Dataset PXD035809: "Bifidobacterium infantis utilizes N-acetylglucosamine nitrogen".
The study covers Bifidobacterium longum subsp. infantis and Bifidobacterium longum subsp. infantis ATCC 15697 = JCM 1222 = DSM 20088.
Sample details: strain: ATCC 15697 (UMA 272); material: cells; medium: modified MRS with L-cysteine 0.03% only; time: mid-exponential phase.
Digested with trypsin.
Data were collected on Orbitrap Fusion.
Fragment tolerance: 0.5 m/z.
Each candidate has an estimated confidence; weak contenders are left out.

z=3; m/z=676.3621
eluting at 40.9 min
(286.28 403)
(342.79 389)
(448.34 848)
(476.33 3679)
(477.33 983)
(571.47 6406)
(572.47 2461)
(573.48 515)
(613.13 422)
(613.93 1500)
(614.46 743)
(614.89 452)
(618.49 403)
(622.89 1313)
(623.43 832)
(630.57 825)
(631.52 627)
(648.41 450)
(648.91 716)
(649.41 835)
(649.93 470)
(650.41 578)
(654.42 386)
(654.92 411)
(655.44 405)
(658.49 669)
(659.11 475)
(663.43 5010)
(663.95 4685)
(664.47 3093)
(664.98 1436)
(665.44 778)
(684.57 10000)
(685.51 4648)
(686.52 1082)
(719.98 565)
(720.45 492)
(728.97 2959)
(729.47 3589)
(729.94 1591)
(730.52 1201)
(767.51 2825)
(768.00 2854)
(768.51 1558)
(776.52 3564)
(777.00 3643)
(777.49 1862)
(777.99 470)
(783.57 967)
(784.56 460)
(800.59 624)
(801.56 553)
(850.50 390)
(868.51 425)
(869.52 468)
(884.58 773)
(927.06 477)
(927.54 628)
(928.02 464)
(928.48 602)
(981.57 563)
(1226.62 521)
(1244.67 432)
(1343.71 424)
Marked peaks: 571.47 (y4), 286.28 (y4^2), 684.57 (y5 +L), 342.79 (y5^2), 783.57 (y6 +V), 884.58 (y7 +T), 663.95 (y11^2), 776.52 (y13^2 +PQ), 476.33 (b5), 1244.67 (b12), 622.89 (b12^2), 1343.71 (b13 +V), 728.97 (b14^2 +L), 767.51 (y13-18^2), 613.93 (b12-18^2), 448.34 (a5), 477.33 (b5+i), 685.51 (y5+i), 784.56 (y6+i)
Rank 1: GVDGFPQNLSQTVLPLWR (90%)
Modifications: none
Error: +0.4 ppm
Share of listed intensity explained: 50%
Bonds covered: 6 of 17
Species: Bifidobacterium longum
Order taken from the database: G1-F5, P6-Q7, N8-Q11, P15-R18